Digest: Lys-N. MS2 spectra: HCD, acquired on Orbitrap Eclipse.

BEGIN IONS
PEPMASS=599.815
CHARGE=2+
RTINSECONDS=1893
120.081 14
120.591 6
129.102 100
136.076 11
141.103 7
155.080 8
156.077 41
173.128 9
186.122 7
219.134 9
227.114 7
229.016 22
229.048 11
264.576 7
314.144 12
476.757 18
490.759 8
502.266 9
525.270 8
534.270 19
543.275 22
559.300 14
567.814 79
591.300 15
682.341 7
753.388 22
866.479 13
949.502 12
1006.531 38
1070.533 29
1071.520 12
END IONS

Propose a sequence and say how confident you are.
  KGM(ox)LARGSYSI, probability 0.99

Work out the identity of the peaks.
mz,ion
136.08,immonium Y
186.12,b2+
219.13,y2+
490.76,b9++
525.27,b10-H2O++
534.27,b10++
567.81,precursor-CH4SO++
591.30,precursor-NH3++
682.34,y6+
753.39,y7+
866.48,y8+
1006.53,y10-CH4SO+
1070.53,y10+